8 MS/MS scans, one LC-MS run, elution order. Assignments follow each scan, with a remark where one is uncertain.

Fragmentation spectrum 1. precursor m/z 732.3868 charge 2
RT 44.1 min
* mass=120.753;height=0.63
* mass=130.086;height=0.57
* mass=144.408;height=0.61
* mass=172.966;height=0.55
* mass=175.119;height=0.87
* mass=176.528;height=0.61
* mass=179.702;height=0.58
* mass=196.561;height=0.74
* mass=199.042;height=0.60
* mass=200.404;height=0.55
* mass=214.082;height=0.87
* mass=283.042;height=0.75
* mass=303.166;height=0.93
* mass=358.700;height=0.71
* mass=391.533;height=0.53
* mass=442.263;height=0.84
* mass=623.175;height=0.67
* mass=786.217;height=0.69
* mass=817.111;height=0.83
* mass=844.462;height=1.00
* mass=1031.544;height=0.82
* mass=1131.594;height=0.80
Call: no peptide assigned

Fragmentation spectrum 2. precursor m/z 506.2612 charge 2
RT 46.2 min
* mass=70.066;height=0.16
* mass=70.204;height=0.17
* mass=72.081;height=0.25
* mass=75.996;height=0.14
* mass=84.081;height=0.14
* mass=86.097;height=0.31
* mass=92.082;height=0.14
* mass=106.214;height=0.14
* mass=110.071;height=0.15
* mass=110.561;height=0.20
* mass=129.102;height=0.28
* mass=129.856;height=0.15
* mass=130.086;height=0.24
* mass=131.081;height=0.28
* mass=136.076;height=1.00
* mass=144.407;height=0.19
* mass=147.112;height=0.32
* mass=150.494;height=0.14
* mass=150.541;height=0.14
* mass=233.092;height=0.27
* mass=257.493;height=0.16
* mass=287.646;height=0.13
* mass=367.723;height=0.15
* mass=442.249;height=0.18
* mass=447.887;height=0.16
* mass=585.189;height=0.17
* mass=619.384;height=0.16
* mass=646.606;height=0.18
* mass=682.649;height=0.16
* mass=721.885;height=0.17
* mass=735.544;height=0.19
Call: no reliable match

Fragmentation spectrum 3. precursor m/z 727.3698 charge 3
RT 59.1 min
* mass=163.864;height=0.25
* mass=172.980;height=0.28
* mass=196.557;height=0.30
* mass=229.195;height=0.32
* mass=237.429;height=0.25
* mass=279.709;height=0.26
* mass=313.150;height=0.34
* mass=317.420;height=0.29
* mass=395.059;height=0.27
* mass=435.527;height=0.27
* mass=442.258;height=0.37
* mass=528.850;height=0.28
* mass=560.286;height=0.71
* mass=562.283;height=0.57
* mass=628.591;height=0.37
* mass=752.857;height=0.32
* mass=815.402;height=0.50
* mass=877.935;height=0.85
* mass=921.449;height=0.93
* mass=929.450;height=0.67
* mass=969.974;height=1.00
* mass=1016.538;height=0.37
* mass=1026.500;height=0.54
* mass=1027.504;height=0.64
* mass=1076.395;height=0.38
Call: unidentified

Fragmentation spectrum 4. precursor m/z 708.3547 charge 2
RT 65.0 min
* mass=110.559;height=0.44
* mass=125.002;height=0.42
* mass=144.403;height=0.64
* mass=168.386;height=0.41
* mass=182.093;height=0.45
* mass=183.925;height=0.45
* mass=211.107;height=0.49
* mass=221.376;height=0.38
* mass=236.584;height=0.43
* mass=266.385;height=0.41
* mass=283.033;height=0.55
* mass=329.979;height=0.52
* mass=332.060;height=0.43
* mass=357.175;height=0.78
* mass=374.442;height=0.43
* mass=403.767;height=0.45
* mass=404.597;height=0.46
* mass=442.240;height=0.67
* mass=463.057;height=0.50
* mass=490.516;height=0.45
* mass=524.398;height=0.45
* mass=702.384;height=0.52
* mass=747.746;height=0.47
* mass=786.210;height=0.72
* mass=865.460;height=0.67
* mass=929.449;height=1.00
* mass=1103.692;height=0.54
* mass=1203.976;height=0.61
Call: no reliable match

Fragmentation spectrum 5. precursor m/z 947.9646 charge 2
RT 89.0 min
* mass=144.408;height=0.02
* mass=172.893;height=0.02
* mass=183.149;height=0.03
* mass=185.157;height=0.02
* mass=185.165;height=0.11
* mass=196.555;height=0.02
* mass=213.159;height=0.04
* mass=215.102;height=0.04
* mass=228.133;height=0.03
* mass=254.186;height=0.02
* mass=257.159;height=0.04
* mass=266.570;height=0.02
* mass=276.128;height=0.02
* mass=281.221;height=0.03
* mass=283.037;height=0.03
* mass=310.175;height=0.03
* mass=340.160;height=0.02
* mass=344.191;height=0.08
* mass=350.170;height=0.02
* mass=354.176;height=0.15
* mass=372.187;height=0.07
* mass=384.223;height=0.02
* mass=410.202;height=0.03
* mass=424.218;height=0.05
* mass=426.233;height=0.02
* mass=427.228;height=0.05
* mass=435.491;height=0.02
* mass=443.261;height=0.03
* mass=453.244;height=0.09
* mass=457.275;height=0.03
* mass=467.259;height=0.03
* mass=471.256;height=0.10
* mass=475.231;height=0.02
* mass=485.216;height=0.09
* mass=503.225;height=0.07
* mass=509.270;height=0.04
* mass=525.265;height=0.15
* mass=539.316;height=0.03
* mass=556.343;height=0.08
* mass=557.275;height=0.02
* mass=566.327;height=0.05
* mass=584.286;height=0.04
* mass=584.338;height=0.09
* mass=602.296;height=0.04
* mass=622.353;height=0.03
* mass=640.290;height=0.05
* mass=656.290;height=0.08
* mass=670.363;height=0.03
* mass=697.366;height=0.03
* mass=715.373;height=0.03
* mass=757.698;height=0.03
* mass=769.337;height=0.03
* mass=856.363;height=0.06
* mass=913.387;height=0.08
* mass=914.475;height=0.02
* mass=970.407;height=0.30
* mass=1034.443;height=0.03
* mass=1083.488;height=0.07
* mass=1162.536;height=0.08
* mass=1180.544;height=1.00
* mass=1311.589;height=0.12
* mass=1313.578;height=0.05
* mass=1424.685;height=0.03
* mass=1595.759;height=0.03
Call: unidentified

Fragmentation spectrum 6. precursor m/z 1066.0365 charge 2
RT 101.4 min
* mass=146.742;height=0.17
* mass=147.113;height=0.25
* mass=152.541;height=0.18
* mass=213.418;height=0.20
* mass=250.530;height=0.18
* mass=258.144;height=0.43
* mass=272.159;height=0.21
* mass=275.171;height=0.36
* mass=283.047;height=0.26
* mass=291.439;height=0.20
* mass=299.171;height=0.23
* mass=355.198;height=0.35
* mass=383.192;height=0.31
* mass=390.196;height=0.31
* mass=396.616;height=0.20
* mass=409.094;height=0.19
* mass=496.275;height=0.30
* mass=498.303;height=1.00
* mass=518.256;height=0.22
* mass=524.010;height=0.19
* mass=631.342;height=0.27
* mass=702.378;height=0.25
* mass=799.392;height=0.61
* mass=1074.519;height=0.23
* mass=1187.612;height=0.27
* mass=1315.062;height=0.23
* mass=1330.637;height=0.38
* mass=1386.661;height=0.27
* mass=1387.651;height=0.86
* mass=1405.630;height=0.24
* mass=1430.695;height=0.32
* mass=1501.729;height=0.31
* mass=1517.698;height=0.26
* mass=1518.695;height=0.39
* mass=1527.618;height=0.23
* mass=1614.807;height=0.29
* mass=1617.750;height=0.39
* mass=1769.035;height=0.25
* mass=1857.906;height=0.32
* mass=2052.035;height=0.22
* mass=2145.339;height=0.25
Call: no peptide assigned

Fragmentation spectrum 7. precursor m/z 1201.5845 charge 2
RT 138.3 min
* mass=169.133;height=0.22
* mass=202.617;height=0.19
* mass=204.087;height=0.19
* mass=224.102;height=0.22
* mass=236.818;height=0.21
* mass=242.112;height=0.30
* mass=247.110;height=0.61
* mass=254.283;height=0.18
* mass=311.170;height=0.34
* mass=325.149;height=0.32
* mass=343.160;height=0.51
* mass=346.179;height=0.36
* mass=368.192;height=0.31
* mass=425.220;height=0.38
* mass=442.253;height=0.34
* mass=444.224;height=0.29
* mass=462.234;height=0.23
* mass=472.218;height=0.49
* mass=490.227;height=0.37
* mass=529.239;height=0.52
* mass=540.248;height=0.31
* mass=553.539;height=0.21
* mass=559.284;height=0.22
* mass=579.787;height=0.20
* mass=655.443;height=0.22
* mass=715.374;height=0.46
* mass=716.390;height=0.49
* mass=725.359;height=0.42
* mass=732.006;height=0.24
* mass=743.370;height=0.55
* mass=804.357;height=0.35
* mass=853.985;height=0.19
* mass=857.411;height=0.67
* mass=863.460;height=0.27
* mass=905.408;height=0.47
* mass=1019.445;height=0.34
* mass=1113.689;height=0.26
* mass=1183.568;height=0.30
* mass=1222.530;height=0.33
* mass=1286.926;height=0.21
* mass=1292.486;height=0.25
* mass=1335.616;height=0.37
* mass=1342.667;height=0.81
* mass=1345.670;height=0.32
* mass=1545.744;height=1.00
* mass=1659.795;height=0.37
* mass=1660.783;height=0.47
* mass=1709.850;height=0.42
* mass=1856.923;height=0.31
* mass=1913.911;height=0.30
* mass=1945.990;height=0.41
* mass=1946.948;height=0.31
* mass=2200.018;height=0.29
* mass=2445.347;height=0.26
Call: no reliable match

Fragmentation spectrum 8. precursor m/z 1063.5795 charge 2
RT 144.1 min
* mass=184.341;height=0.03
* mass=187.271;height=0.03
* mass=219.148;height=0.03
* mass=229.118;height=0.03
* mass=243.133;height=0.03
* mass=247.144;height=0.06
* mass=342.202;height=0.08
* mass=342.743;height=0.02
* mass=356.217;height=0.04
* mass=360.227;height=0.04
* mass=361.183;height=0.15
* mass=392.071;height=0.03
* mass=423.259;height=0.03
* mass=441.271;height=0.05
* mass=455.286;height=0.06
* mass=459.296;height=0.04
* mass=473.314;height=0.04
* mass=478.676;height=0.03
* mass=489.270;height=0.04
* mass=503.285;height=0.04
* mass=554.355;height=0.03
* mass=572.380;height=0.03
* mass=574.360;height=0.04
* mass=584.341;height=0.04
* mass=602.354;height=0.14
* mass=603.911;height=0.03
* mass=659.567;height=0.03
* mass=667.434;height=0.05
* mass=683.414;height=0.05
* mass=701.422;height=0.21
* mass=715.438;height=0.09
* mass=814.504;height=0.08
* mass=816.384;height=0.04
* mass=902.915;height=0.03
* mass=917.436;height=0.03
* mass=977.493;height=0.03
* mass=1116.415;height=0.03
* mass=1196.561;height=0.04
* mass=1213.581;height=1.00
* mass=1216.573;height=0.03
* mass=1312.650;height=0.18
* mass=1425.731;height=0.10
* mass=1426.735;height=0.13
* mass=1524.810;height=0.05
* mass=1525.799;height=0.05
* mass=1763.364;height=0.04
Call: VFILEVLVPAQTGSPVDEGR
Certainty: 0.99
Ion assignments:
- 219.15: a2
- 229.12: EV internal
- 243.13: LE internal
- 247.14: b2
- 342.20: LEV internal
- 356.22: ILE internal
- 360.23: b3
- 361.18: y3
- 441.27: EVLV internal
- 455.29: ILEV internal
- 473.31: b4
- 503.29: FILE internal
- 574.36: a5
- 584.34: b5-H2O
- 602.35: b5
- 683.41: b6-H2O
- 701.42: b6
- 814.50: b7
- 816.38: y8
- 917.44: y9
- 1196.56: y12-NH3
- 1213.58: y12
- 1312.65: y13
- 1425.73: y14
- 1426.74: y14 M+1
- 1524.81: y15

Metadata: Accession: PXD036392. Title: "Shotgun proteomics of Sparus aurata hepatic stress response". Species sampled: Sparus aurata. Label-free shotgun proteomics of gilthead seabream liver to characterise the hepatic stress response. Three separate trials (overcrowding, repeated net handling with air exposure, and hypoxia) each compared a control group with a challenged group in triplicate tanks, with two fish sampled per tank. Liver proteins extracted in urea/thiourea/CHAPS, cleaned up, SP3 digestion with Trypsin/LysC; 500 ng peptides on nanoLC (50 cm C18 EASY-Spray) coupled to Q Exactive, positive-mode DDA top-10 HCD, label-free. Sample conditions: material: liver; trial: net handling; time: 45 days. Enzymatic digestion was performed using trypsin. MS instrument: Q Exactive.